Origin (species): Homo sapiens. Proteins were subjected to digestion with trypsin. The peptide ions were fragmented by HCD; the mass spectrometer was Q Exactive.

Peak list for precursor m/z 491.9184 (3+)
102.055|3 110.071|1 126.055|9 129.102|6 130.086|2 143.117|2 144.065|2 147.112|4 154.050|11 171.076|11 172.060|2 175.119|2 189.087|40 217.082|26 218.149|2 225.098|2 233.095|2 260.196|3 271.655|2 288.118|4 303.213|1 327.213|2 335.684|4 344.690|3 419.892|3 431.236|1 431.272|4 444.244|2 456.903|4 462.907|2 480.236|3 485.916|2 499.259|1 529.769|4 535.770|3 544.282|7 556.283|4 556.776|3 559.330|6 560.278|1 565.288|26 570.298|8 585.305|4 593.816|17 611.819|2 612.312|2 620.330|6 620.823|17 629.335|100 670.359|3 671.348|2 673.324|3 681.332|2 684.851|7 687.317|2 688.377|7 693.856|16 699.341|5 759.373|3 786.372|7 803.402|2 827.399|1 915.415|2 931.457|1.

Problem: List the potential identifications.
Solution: SEAVRQDEQQRK (confidence 0.99)

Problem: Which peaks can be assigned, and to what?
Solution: {"102.055": "immonium E", "129.102": "y1-18", "130.086": "y1-17", "147.112": "y1", "189.087": "a2", "217.082": "b2", "271.655": "y4-17^2", "288.118": "b3", "303.213": "y2", "327.213": "AVR internal", "335.684": "y5-18^2", "344.690": "y5^2", "419.892": "y10^3", "431.272": "y3", "462.907": "y11^3", "485.916": "precursor-18^3", "499.259": "VRQD internal", "535.770": "y8-17^2", "544.282": "y8^2", "559.330": "y4", "585.305": "y9-17^2", "593.816": "y9^2", "620.330": "y10-18^2", "620.823": "y10-17^2", "629.335": "y10^2", "670.359": "y5-18", "671.348": "b6", "684.851": "y11-18^2", "688.377": "y5", "693.856": "y11^2", "786.372": "b7", "803.402": "y6", "915.415": "b8", "931.457": "y7"}